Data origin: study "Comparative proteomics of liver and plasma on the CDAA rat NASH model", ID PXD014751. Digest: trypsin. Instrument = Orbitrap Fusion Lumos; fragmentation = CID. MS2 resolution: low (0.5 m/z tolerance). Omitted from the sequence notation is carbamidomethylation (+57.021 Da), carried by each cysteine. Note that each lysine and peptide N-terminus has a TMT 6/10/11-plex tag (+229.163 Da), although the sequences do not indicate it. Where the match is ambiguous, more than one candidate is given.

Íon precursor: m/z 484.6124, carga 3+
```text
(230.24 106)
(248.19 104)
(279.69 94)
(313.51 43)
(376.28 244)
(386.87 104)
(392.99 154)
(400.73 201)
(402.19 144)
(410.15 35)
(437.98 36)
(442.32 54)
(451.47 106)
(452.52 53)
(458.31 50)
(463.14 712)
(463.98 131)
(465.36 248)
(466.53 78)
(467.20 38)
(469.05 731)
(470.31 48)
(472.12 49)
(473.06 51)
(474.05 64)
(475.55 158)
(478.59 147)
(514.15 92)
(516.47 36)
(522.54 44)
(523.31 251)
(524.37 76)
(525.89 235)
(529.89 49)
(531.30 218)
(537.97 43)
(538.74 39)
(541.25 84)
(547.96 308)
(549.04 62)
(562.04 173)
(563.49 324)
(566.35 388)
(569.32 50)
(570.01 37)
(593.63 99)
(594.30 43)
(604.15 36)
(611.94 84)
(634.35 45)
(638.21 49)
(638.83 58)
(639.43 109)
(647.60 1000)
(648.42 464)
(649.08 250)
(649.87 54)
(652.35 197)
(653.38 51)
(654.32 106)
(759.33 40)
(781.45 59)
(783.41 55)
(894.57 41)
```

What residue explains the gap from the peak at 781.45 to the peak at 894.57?
For a gap of 113.12, the match is leucine or isoleucine (L/I), with residue mass 113.08.

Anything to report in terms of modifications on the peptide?
No modification to report.

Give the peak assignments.
y(1) +K (376.28) | y(2) +F (523.31) | y(3) +E (652.35) | y(4) +E (781.45) | y(5) +I (894.57) | y(6) 2+ +R (525.89) | b(2) +GD (402.19) | b(3) 2+ +R (279.69) | b(5) 2+ +IE (400.73) | b(6) 2+ +E (465.36) | y(3)-H2O (634.35) | b(3)-NH3 (541.25) | precursor-H2O 3+ (478.59) | y(2) iso1 (524.37)

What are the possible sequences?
{"GDRIEEFK": "99%"}

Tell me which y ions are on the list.
y1, y2, y3, y4, y5 and y6.

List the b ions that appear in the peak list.
b2, b3, b5 and b6.

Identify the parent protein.
Peroxiredoxin-4 (Prdx4, Q9Z0V5), residues 134 to 141.